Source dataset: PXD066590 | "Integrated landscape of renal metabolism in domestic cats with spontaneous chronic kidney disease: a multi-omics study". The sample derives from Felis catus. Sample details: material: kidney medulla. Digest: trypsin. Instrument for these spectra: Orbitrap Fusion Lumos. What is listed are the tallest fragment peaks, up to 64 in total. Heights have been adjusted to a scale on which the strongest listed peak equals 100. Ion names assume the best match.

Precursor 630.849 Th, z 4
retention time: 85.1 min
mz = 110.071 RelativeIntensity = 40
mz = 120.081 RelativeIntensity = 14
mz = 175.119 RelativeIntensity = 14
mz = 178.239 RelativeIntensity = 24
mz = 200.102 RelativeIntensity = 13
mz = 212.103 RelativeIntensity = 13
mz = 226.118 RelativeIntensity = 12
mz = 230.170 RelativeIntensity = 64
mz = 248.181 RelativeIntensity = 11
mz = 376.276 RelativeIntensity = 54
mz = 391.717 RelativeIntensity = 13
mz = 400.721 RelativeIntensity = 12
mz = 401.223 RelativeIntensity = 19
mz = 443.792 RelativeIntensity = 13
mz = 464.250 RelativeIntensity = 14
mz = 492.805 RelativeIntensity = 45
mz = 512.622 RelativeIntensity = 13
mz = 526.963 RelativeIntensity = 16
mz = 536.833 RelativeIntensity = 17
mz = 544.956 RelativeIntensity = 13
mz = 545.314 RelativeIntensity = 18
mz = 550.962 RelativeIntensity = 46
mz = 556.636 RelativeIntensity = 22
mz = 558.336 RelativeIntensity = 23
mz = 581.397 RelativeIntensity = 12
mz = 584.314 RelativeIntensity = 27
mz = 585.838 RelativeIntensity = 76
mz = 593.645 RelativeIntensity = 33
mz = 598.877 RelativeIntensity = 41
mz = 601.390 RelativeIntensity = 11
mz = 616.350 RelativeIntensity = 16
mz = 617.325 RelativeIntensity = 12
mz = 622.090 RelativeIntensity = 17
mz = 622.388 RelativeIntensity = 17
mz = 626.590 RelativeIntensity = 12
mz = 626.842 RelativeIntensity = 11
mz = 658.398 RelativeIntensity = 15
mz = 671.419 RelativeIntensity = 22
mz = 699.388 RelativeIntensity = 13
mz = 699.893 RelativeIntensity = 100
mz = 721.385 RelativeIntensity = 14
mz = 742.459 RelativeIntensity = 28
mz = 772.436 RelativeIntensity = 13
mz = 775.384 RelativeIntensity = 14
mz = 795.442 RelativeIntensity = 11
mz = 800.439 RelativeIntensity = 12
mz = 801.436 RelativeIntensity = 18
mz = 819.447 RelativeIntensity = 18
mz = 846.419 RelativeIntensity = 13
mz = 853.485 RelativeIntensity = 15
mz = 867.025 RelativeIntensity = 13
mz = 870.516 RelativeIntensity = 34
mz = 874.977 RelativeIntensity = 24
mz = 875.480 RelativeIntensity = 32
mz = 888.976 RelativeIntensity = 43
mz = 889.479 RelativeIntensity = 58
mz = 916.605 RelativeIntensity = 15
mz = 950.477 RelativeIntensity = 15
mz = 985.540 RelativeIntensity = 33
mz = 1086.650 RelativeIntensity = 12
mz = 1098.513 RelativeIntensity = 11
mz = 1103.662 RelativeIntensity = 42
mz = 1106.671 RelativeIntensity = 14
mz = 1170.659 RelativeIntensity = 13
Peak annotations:
mz,ion
175.119,y1
558.336,y5
671.419,y6
742.459,y7
870.516,y8
985.540,y9
492.805,b7++
1170.659,b9
585.838,b9++
699.893,b11++
512.622,b12+++
550.962,b13+++
593.645,b14+++
617.325,b15+++
721.385,b18+++
853.485,y8-NH3
581.397,b3-NH3
626.590,precursor-NH3++++
200.102,QA internal
110.071,Imm-H
230.170,cleaved tag
626.842,precursor-NH3++++ iso1
Proposed peptide: [TMT6plex]-RIVITGDADIDHDQALAQAIR, probability 99%
Monoisotopic mass: 2519.3659 Da; Explained intensity: 45%; Cleavages seen: 10 of 20; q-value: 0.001; Protein: FERM domain-containing protein (EPB41L2, A0ABI7X4X9); Location: 1002-1022; Taxon: Felis catus; Precursor neutral mass: 2519.367 Da
Probably mixed in: [TMT6plex]-DSLINLK[TMT6plex], charge 2, m/z 630.90; its peaks: y1 376.276, b3 545.314, b4 658.398, b5 772.436, y6 916.605